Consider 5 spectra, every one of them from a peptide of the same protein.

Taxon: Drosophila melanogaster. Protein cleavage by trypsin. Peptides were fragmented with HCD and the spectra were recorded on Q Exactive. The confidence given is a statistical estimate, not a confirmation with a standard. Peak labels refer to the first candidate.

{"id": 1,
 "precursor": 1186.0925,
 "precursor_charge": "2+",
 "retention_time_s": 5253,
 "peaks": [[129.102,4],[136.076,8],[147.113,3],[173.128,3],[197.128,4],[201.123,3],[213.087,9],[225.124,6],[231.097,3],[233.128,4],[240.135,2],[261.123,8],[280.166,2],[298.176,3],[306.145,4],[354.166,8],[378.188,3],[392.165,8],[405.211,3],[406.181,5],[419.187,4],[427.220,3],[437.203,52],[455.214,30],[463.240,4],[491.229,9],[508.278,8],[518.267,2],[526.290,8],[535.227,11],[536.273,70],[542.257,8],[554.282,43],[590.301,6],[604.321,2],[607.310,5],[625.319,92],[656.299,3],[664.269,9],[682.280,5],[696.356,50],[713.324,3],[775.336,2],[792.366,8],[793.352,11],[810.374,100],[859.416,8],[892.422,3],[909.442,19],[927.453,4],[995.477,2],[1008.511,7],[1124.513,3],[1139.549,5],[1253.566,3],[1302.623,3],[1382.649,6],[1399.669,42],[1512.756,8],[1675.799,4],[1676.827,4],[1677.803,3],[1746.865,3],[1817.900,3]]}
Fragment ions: 810.374: y7 | 625.319: b6 | 536.273: b5-H2O | 437.203: b4-H2O | 696.356: b7 | 554.282: b5 | 1399.669: y12 | 455.214: b4 | 909.442: y8 | 793.352: y7-NH3 | 535.227: internal PGNHE | 213.087: internal ET-H2O | 491.229: internal PYMV | 664.269: internal PGNHEE | 354.166: b3 | 136.076: immonium Y | 792.366: y7-H2O | 261.123: internal PY | 392.165: internal PYM | 859.416: b8 | 1512.756: y13 | 526.290: a5 | 542.257: y4 | 1008.511: y9 | 1382.649: y12-NH3 | 590.301: internal PYMVV | 225.124: b2 | 607.310: b6-H2O | 1139.549: y10 | 406.181: internal PGNH | 306.145: internal AAY | 197.128: a2 | 233.128: internal PY-CO | 129.102: y1-H2O | 201.123: internal TV | 656.299: y5 | 1746.865: y15 | 713.324: y6 | 892.422: y8-NH3 | 405.211: internal VAAY | 173.128: internal TV-CO | 147.113: y1 | 1817.900: y16 | 231.097: internal ET | 1302.623: y11 | 427.220: a4
Top candidate: (-17.03)-QIETVAAYLPYMVVPGNHEEK (very likely, 90%)

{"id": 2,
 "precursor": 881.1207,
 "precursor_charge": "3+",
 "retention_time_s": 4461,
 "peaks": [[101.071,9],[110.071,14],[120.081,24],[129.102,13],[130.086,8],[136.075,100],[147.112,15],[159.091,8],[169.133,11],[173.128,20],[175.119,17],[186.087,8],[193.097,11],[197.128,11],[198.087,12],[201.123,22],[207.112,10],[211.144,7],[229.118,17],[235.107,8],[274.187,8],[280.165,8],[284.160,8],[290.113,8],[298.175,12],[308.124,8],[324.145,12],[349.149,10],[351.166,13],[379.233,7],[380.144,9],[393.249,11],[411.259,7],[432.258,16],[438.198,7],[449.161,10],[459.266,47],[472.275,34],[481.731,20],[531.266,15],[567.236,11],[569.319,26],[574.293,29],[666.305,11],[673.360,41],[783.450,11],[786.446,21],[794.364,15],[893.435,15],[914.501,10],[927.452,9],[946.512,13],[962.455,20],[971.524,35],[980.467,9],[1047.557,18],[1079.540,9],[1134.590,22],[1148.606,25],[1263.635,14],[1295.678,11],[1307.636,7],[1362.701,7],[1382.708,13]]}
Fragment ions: 136.075: immonium Y | 459.266: y4 | 673.360: y6 | 971.524: y9 | 574.293: y5 | 201.123: b2 | 1134.590: y10 | 786.446: y7 | 173.128: a2 | 175.119: y1 | 229.118: internal EV | 1263.635: y11 | 298.175: b3 | 666.305: internal PPDQEV | 567.236: internal PPDQE | 349.149: internal YGQ | 914.501: y8 | 101.071: immonium Q | 280.165: b3-H2O | 186.087: internal GQ | 274.187: y2 | 1362.701: y12 | 438.198: internal PPDQ | 211.144: internal LP
Top candidate: SLPPDQEVGAVSVVEYGQLVDGQVR (near certain, 99%)

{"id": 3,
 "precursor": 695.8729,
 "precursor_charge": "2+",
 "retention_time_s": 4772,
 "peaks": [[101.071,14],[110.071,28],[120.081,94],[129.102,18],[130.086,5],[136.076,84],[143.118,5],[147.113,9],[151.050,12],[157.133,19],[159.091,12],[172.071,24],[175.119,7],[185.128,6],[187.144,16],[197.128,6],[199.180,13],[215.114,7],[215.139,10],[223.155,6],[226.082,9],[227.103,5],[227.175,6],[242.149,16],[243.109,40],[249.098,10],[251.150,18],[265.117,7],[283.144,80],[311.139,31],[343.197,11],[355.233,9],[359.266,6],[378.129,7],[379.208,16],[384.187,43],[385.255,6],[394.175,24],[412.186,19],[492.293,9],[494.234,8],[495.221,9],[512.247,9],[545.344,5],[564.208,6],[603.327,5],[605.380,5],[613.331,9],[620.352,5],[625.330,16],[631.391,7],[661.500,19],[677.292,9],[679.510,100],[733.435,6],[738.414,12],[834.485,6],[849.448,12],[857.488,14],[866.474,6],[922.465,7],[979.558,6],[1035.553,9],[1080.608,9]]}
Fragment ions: 120.081: immonium F | 243.109: b3 | 172.071: b2 | 129.102: y1-H2O | 242.149: internal GAI | 159.091: immonium W | 355.233: internal GAII | 147.113: y1 | 226.082: b3-NH3 | 1035.553: y8 | 215.114: a3 | 922.465: y7 | 378.129: internal DDF | 359.266: y3 | 564.208: internal DDFW | 130.086: y1-NH3 | 545.344: y4
Top candidate: NGAIIDDFWLVK (near certain, 99%)

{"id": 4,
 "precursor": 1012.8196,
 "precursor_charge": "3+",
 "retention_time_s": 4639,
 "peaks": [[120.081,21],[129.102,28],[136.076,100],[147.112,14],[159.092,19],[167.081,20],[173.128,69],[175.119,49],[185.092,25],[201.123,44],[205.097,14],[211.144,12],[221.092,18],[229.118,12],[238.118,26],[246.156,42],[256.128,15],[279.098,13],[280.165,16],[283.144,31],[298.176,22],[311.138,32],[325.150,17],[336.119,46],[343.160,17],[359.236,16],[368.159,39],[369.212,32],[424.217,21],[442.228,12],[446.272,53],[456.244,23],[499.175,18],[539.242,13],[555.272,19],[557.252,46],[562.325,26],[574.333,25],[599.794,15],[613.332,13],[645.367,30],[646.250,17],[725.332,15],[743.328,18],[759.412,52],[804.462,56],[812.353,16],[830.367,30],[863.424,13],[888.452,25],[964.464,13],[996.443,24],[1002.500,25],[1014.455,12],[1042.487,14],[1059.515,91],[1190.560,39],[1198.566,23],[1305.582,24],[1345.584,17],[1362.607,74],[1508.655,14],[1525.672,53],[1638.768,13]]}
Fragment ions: 136.076: immonium Y | 1059.515: y10 | 1362.607: y13 | 173.128: a2 | 446.272: y4 | 1525.672: y14 | 759.412: y7 | 175.119: y1 | 557.252: internal PSASVD | 336.119: internal YGD | 201.123: b2 | 246.156: y2 | 1190.560: y11 | 369.212: internal PSLA | 645.367: y6 | 238.118: internal PSA-H2O | 185.092: internal PS | 888.452: y8 | 574.333: y5 | 1002.500: y9 | 1305.582: y12 | 456.244: b5 | 298.176: b3 | 167.081: internal PS-H2O | 159.092: immonium W | 221.092: internal YG | 1345.584: y13-NH3 | 343.160: internal PSAS | 280.165: b3-H2O | 359.236: y3 | 256.128: internal PSA | 1042.487: y10-NH3 | 1508.655: y14-NH3 | 1638.768: y15 | 442.228: internal PSASV
Top candidate: TVPSASVDWSPSLAIYGDMGNENAQSLAR (near certain, 99%)

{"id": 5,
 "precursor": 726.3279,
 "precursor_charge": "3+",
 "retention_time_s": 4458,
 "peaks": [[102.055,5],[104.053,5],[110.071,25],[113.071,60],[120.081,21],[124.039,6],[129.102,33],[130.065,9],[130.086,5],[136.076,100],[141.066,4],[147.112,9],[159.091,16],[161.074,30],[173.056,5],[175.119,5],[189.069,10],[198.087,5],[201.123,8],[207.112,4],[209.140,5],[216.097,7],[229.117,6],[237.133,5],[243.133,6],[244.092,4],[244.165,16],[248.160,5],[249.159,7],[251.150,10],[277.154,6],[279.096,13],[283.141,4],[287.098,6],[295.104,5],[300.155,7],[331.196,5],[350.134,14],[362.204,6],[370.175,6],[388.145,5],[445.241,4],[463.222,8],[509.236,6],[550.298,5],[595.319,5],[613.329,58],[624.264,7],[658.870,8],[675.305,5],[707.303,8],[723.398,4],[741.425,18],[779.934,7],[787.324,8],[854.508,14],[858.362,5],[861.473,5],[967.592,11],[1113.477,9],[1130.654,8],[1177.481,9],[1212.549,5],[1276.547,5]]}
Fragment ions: 136.076: immonium Y | 129.102: y1-H2O | 161.074: a2 | 110.071: immonium H | 120.081: immonium F | 350.134: internal YDA | 189.069: b2 | 1177.481: y10 | 1113.477: y10-CH4SO | 147.112: y1 | 787.324: y6 | 707.303: y12²⁺ | 624.264: y5 | 300.155: internal DAI | 509.236: y4 | 362.204: y3 | 858.362: y7 | 675.305: y12-CH4SO²⁺ | 130.086: y1-NH3 | 1276.547: y11 | 104.053: immonium M | 248.160: y2 | 1212.549: y11-CH4SO | 445.241: y4-CH4SO
Top candidate: GMYDAIIHVGDFAYDM(+15.99)NTK (near certain, 99%)

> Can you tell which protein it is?
Purple acid phosphatase (Dmel\CG1637, X2JB52).

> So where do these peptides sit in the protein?
SLPPDQEVGAVSVVEYGQLVDGQVR (62-86), TVPSASVDWSPSLAIYGDMGNENAQSLAR (142-170), GMYDAIIHVGDFAYDMNTK (178-196), QIETVAAYLPYMVVPGNHEEK (207-227), NGAIIDDFWLVK (440-451).

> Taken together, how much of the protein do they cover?
Covered residues: 106/459 (23%).